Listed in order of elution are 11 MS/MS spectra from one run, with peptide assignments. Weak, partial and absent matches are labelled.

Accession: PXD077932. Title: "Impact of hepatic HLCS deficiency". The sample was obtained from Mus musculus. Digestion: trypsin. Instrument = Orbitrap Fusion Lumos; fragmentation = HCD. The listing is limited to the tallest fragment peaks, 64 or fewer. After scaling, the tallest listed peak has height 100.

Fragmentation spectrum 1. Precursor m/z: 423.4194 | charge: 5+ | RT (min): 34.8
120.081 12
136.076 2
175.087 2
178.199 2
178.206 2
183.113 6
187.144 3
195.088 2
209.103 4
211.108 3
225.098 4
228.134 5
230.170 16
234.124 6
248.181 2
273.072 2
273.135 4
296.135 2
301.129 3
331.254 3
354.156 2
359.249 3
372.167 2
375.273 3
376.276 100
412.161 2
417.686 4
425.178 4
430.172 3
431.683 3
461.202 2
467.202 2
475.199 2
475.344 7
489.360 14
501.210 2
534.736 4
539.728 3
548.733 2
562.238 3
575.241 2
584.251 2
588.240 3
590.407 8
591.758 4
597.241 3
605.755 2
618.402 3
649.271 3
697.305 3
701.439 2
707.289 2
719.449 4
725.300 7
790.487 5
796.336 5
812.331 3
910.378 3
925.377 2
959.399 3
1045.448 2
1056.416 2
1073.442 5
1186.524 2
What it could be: {"LNFSHGTHEYHAETIK(+229.16)": "90%"}
Elemental formula: C92[13C]4H142N25[15N]O28; Cleavages seen: 7 of 15; Protein: Pyruvate kinase PKM (Pkm, P52480)
Matched peaks:
120.081: imm. F
136.076: imm. Y
195.088: int. HG
209.103: int. HA
211.108: b2-NH3
225.098: int. SH
228.134: b2
230.170: tag ion
273.135: int. YH-CO
296.135: int. HGT
301.129: int. YH
354.156: int. FSH-H2O
359.249: y1-NH3
372.167: int. FSH
376.276: y1
412.161: int. HEY-H2O
425.178: int. GTHE
430.172: int. HEY
489.360: y2
501.210: int. EYHA
590.407: y3
701.439: y4-H2O
719.449: y4
790.487: y5
1186.524: b10

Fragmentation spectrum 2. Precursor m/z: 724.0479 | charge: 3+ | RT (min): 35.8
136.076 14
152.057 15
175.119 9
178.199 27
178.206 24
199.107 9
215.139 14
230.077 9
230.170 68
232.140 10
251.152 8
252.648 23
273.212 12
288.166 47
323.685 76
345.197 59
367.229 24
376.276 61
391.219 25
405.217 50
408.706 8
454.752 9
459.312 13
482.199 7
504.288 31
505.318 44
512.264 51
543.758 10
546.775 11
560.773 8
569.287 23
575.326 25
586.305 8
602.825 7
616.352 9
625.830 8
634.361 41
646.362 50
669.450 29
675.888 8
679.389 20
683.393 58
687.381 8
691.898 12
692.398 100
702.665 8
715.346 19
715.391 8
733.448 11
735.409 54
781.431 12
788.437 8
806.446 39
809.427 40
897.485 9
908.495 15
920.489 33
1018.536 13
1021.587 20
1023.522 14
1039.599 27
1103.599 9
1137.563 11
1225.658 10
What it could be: {"(+229.16)-HHAAYVN(+0.98)NLNATEEK(+229.16)": "99%"}
Elemental formula: C89[13C]8H150N24[15N]2O30; Cleavages seen: 14 of 14; Protein: Superoxide dismutase [Mn], mitochondrial (Sod2, P09671)
Matched peaks:
136.076: imm. Y
230.077: int. N(+0.98)N
230.170: tag ion
252.648: b2++
288.166: b3++
323.685: b4++
367.229: b1
376.276: y1
405.217: b5++
454.752: b6++
504.288: b2
505.318: y2
512.264: b7++
560.773: b8-NH3++
569.287: b8++
575.326: b3
616.352: y3-H2O
625.830: b9++
634.361: y3
646.362: b4
735.409: y4
781.431: a5
788.437: y5-H2O
806.446: y5
809.427: b5
908.495: b6
920.489: y6
1023.522: b7
1137.563: b8

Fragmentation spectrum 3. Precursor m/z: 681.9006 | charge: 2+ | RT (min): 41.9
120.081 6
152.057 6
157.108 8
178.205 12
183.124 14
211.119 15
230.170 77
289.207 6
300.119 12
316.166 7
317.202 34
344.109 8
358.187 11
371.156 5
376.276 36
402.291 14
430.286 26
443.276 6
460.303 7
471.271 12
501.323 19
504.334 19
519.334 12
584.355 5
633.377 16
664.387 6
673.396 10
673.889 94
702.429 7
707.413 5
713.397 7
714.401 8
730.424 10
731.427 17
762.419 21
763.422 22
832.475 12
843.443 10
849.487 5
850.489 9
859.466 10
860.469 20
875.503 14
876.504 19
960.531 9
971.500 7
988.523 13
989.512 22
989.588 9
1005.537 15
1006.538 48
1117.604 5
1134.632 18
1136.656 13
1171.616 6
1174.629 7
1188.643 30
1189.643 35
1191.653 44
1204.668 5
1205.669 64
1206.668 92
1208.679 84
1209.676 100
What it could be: {"RAFLIEEQK(+229.16)": "90%"}
Elemental formula: C59[13C]4H104N15[15N]O17; Cleavages seen: 5 of 8; Protein: Large ribosomal subunit protein eL34 (Rpl34, Q9D1R9)
Matched peaks:
120.081: imm. F
211.119: b2-NH3
230.170: tag ion
358.187: b3-NH3
376.276: y1
471.271: b4-NH3
504.334: y2
584.355: b5-NH3
633.377: y3
702.429: a6
713.397: b6-NH3
730.424: b6
762.419: y4
859.466: b7
875.503: y5

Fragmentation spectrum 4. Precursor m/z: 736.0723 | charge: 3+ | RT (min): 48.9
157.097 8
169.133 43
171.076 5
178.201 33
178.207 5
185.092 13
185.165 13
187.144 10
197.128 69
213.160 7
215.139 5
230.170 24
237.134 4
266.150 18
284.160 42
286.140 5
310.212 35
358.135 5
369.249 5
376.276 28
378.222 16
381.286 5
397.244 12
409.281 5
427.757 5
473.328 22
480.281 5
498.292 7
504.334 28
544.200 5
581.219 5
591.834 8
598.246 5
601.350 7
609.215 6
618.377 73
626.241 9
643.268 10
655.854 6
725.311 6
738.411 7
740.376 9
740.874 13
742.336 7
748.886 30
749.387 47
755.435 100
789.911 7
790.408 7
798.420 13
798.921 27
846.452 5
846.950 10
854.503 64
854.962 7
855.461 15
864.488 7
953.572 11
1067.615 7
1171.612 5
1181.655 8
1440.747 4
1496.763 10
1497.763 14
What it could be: {"ITSPVLVGEENNVVHNQK(+229.16)": "99%"}
Elemental formula: C93[13C]4H161N26[15N]O31; Cleavages seen: 13 of 17; Protein: Rho guanine nucleotide exchange factor 12 (Arhgef12, Q8R4H2)
Matched peaks:
157.097: int. VG
185.092: int. SP
185.165: int. VL-CO
187.144: a2
197.128: b2-H2O
213.160: int. VL
215.139: b2
230.170: tag ion
237.134: int. VH
284.160: b3-H2O
286.140: int. TSP
310.212: int. PVL
358.135: int. ENN
369.249: int. VLVG
376.276: y1
378.222: y4++
397.244: int. SPVL
409.281: int. PVLV
427.757: y5++
480.281: b5-H2O
498.292: b5
504.334: y2
601.350: y3-NH3
618.377: y3
655.854: y9++
738.411: y4-NH3
740.376: y11-NH3++
740.874: y11-NH3++ 13C
748.886: y11++
749.387: y11++ 13C
755.435: y4
789.911: y12-NH3++
790.408: y12-NH3++ 13C
798.420: y12++
846.452: y13-NH3++
846.950: y13-NH3++ 13C
854.503: y5
854.962: y13++
953.572: y6
1067.615: y7
1181.655: y8
1496.763: y11
1497.763: y11 13C

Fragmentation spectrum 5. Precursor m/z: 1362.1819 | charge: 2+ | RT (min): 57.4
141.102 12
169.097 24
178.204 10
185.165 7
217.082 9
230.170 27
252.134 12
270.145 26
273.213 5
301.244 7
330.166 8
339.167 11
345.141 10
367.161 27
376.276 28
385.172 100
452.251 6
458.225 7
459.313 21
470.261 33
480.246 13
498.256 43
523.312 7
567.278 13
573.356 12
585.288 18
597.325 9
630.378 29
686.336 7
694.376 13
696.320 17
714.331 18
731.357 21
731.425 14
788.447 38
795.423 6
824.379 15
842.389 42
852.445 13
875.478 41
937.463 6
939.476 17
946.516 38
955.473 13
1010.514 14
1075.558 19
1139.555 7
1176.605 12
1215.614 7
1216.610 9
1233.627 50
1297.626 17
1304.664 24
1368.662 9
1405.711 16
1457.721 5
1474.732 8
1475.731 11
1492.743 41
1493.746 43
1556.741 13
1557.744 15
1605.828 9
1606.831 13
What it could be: {"VIPATDLSEQISTAGTEASGTGNM(+15.99)K(+229.16)": "90%"}
Elemental formula: C110[13C]4H192N29[15N]O44S; Cleavages seen: 12 of 24; Protein: Glycogen phosphorylase, liver form (Pygl, Q9ET01)
Matched peaks:
185.165: a2
230.170: tag ion
376.276: y1
459.313: y2-CH4SO
523.312: y2
573.356: y3-CH4SO
597.325: b6
630.378: y4-CH4SO
694.376: y4
731.425: y5-CH4SO
788.447: y6-CH4SO
795.423: y5
852.445: y6
875.478: y7-CH4SO
939.476: y7
946.516: y8-CH4SO
1010.514: y8
1075.558: y9-CH4SO
1139.555: y9
1176.605: y10-CH4SO
1233.627: y11-CH4SO
1297.626: y11
1304.664: y12-CH4SO
1368.662: y12
1405.711: y13-CH4SO
1492.743: y14-CH4SO
1493.746: y14-CH4SO 13C
1556.741: y14
1557.744: y14 13C
1605.828: y15-CH4SO
1606.831: y15-CH4SO 13C

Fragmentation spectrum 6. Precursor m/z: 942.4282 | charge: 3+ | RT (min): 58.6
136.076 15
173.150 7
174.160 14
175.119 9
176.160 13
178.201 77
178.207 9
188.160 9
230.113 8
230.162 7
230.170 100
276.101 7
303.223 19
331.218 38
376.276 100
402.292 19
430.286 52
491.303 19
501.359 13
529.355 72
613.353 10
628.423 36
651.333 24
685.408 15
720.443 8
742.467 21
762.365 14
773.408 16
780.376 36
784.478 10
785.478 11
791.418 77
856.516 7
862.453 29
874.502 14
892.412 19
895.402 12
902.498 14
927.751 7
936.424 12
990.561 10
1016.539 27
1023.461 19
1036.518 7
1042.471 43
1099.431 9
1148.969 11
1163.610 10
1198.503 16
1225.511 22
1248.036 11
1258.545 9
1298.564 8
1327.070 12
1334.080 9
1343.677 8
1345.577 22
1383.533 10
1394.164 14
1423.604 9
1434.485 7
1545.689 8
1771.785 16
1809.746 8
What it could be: {"(+229.16)-TVVVNC(+57.02)NPETVSTDFDEC(+57.02)DK(+229.16) + a calcium ion in place of two protons (+37.947 Da) (site open)": "90%"}
Protein: Carbamoyl-phosphate synthase [ammonia], mitochondrial (Cps1, Q8C196)
Matched peaks:
230.170: tag ion
303.223: a1
331.218: b1
376.276: y1
402.292: a2
430.286: b2
491.303: y2
501.359: a3
529.355: b3
628.423: b4
651.333: y3
742.467: b5
762.365: y4-H2O
780.376: y4
874.502: a6
895.402: y5
902.498: b6
936.424: parent-H2O+++
1016.539: b7
1042.471: y6
1099.431: y16++
1148.969: y17++
1198.503: y18++
1248.036: y19++
1258.545: y8
1345.577: y9
1545.689: y11
1809.746: y13

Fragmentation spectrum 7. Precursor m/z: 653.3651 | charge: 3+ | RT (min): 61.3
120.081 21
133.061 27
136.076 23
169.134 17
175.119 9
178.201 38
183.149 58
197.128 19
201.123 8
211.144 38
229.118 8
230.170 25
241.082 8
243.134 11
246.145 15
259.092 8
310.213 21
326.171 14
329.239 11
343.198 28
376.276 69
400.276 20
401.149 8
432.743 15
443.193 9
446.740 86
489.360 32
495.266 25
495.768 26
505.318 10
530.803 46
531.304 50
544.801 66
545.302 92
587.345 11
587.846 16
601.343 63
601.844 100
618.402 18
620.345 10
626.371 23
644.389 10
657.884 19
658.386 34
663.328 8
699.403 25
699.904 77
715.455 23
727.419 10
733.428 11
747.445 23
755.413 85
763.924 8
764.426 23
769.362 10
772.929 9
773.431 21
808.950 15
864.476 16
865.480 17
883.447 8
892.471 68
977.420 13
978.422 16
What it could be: {"(+229.16)-VAPEEHPVLLTEAPLN": "99%"}
Elemental formula: C86[13C]4H145N20[15N]O27; Cleavages seen: 13 of 15; Specificity: one end was not made by the enzyme
Matched peaks:
133.061: y1
229.118: y2-NH3
230.170: tag ion
246.145: y2
310.213: int. PVL
326.171: y3-NH3
329.239: b1
343.198: y3
400.276: b2
446.740: b6++
495.266: b7++
495.768: b7++ 13C
544.801: b8++
601.343: b9++
626.371: b4
657.884: b10++
699.403: b11-H2O++
727.419: a5
755.413: b5
763.924: b12-H2O++
772.929: b12++
864.476: a6
865.480: a6 13C
892.471: b6

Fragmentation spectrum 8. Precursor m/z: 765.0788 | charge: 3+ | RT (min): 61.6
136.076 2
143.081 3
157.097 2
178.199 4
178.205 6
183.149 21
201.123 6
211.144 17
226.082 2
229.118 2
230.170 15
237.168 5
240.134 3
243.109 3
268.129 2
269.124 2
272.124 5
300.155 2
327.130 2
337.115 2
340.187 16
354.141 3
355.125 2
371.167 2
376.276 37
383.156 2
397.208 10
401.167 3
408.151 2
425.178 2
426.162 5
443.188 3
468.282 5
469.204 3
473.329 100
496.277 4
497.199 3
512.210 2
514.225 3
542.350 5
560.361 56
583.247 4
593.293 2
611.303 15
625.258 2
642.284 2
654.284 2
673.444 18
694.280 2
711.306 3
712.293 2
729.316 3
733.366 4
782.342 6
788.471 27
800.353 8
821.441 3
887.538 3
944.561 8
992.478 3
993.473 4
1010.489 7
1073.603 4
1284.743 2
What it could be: {"AAENGAQSAPLPLEGVDISPK(+229.16)": "99%"}
Elemental formula: C97[13C]4H166N25[15N]O34; Cleavages seen: 16 of 20; Protein: Peptidyl-prolyl cis-trans isomerase FKBP4 (Fkbp4, P30416)
Matched peaks:
143.081: b2
157.097: int. GV
183.149: int. PL-CO
201.123: int. IS
211.144: int. PL
229.118: int. DI
230.170: tag ion
237.168: y2++
243.109: int. NGA
272.124: b3
300.155: int. LEG
340.187: int. PLE
371.167: int. NGAQ
376.276: y1
397.208: int. PLEG
401.167: int. EGVD
425.178: b5-H2O
426.162: b5-NH3
443.188: b5
473.329: y2
496.277: int. PLEGV
497.199: b6-NH3
514.225: b6
542.350: y3-H2O
560.361: y3
611.303: int. PLEGVD
625.258: b7-NH3
642.284: b7
673.444: y4
711.306: b8-H2O
712.293: b8-NH3
729.316: b8
782.342: b9-H2O
788.471: y5
800.353: b9
887.538: y6
944.561: y7
992.478: b11-H2O
1010.489: b11
1073.603: y8

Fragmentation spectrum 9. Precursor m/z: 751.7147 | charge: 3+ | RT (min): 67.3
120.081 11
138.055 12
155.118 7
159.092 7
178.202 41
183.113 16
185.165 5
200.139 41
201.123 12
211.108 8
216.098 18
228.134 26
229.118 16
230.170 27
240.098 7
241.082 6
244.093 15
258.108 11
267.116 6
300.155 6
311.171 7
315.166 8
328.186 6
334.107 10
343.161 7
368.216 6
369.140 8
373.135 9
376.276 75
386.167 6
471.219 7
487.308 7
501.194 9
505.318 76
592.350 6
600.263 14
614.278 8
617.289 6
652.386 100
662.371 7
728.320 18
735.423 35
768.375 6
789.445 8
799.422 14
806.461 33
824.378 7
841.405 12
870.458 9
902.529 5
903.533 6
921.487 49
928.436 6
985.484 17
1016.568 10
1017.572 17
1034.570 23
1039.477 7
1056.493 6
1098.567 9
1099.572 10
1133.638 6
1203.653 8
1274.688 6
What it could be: {"NLDQEQLSQVLDAM(+15.99)FEK(+229.16)": "99%"}
Elemental formula: C94[13C]4H158N23[15N]O34S; Cleavages seen: 15 of 16; Protein: cAMP-dependent protein kinase type II-alpha regulatory subunit (Prkar2a, P12367)
Matched peaks:
120.081: imm. F
183.113: int. LS-H2O
200.139: a2
201.123: int. LS
211.108: b2-NH3
216.098: int. SQ
228.134: b2
229.118: int. LD
230.170: tag ion
240.098: int. QE-H2O
244.093: int. DQ
258.108: int. QE
300.155: int. LDA
315.166: a3
328.186: int. VLD
334.107: int. DAM(+15.99)
343.161: b3
373.135: int. DQE
376.276: y1
386.167: int. QEQ
471.219: b4
487.308: y2-H2O
501.194: int. DQEQ
505.318: y2
600.263: b5
652.386: y3
728.320: b6
735.423: y4-CH4SO
799.422: y4
806.461: y5-CH4SO
824.378: b7-NH3
841.405: b7
870.458: y5
921.487: y6-CH4SO
928.436: b8
985.484: y6
1034.570: y7-CH4SO
1039.477: b9-NH3
1056.493: b9
1098.567: y7
1099.572: y7 13C
1133.638: y8-CH4SO

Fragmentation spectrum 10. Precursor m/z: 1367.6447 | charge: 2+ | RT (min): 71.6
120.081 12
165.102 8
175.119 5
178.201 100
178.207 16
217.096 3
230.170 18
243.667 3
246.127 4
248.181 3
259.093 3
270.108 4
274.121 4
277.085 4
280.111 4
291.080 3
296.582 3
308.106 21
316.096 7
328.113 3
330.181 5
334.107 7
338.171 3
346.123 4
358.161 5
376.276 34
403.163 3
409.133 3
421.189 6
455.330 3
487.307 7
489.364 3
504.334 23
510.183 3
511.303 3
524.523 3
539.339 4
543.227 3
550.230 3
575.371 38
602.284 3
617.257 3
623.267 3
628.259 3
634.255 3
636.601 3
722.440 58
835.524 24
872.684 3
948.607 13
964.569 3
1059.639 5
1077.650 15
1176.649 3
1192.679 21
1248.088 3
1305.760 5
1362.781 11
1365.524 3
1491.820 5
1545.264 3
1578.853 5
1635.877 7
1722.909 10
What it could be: {"FC(+57.02)LEGM(+15.99)EESGSEGLDELIFAQK(+229.16)": "99%"}
Elemental formula: C115[13C]4H185N26[15N]O42S2; Cleavages seen: 17 of 21; Protein: Cytosolic non-specific dipeptidase (Cndp2, Q9D1A2)
Matched peaks:
120.081: imm. F
230.170: tag ion
246.127: int. C(+57.02)L-CO
259.093: int. EE
274.121: int. C(+57.02)L
277.085: int. M(+15.99)E
280.111: a2
308.106: b2
316.096: int. EGM(+15.99)-H2O
328.113: int. EES-H2O
334.107: int. EGM(+15.99)
346.123: int. EES
358.161: int. LDE
376.276: y1
403.163: int. C(+57.02)LE
421.189: b3
487.307: y2-NH3
504.334: y2
550.230: b4
575.371: y3
722.440: y4
835.524: y5
948.607: y6
1059.639: y7-H2O
1077.650: y7
1192.679: y8
1305.760: y9
1362.781: y10
1365.524: b13-CH4SO
1491.820: y11
1578.853: y12
1635.877: y13
1722.909: y14

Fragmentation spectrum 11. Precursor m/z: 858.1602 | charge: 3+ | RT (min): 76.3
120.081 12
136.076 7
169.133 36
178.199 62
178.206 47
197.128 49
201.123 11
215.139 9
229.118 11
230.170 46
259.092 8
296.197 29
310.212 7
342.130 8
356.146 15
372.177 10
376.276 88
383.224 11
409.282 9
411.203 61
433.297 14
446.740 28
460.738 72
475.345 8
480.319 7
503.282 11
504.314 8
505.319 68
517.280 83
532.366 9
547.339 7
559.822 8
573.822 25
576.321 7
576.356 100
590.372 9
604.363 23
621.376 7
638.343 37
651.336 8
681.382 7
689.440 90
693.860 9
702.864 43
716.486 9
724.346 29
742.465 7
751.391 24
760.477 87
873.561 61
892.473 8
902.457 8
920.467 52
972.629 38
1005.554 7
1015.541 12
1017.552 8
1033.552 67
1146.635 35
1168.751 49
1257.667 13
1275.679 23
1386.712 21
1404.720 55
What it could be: {"(+229.16)-H(+15.99)PDEPVLLEEPVVLALAEK(+229.16)": "70%", "(+229.16)-HP(+15.99)DEPVLLEEPVVLALAEK(+229.16)": "5%"}
Matched peaks (first sequence):
169.133: int. PV-CO
197.128: int. PV
230.170: tag ion
259.092: int. EE
296.197: int. PVV
310.212: int. PVL
342.130: int. PDE
356.146: int. EEP
372.177: int. LEE
376.276: y1
383.224: b1
409.282: int. PVVL
411.203: b5++
460.738: b6++
480.319: int. PVVLA
505.319: y2
517.280: b7++
573.822: b8++
576.356: y3
638.343: b9++
651.336: int. PDEPVL
681.382: int. PVLLEE
689.440: y4
693.860: b10-H2O++
702.864: b10++
724.346: b4
742.465: y5-H2O
751.391: b11++
760.477: y5
873.561: y6
892.473: a6
902.457: b6-H2O
920.467: b6
972.629: y7
1005.554: a7
1015.541: b7-H2O
1033.552: b7
1146.635: b8
1168.751: y9
1257.667: b9-H2O
1275.679: b9
1386.712: b10-H2O
1404.720: b10